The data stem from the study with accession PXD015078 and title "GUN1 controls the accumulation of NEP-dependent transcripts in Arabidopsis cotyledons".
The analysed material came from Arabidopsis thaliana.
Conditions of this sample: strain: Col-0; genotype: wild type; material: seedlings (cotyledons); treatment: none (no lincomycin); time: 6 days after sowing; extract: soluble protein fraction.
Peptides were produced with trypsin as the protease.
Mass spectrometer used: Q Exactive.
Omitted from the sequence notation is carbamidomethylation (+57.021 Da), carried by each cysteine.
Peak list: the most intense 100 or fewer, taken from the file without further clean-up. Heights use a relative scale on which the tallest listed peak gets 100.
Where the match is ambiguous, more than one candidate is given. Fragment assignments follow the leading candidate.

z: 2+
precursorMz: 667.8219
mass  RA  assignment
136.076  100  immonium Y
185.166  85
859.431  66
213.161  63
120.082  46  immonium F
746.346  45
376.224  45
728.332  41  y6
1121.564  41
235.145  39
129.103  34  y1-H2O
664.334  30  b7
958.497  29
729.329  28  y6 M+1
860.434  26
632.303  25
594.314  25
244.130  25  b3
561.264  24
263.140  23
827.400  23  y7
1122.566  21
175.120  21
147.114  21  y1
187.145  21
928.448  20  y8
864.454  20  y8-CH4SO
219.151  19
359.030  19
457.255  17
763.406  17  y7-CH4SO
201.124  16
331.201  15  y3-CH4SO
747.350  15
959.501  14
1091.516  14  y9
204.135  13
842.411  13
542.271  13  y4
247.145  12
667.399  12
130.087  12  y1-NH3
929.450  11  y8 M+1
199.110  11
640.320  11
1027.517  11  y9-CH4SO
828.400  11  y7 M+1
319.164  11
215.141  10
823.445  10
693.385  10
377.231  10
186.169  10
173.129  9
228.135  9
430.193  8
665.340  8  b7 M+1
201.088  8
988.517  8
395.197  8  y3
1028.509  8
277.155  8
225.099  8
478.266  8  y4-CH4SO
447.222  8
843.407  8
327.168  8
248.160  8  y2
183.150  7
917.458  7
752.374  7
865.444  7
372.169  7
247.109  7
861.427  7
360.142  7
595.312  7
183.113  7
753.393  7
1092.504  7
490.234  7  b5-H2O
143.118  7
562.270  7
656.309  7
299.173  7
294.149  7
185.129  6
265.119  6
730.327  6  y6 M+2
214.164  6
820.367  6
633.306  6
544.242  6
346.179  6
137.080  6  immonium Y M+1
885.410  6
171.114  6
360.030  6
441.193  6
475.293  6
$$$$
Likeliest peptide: SGVYTVGEFM[Oxidation]TK (very high, 99%)
PTMs: oxidation on M10; Molecular formula: C59H91N13O20S; Monoisotopic mass: 1333.6224 Da; Precursor error: +5.1 ppm; Share of listed intensity explained: 33%; Backbone bonds with an ion: 9 of 11; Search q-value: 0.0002; Neutral mass: 1333.629 Da